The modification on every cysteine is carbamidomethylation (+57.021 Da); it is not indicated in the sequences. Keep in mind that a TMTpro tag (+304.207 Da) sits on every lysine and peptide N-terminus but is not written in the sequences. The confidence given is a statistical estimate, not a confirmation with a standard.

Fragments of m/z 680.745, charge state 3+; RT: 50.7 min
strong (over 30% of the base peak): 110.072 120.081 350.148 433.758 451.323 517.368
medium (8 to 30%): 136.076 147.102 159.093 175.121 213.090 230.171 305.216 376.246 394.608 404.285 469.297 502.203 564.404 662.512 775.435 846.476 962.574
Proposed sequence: VIPHDVLPDWLK
Probability: 0.99
Modifications: only the fixed ones
Theoretical neutral mass: 2039.2065 Da
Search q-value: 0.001
From protein: Adiponectin receptor protein 2 (Adipor2, Q8BQS5)
Species: Mus musculus
Observed mass: 2039.213 Da
Order not fixed by the main ion series: P3-H4, V6-L7, P8-W10
Fragment ions: 433.758 b5++ | 517.368 b2+ | 451.323 y1+ | 110.072 immonium H | 350.148 internal PHD | 376.246 b4++ | 404.285 b1+ | 564.404 y2+ | 962.574 y5+ | 305.216 whole tag | 213.090 internal PD | 159.093 immonium W

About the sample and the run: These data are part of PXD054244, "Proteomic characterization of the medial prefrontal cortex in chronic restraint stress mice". Species sampled: Mus musculus. The sample: material: medial prefrontal cortex. Enzymatic digestion was performed using trypsin. MS/MS acquired on Orbitrap Fusion Lumos.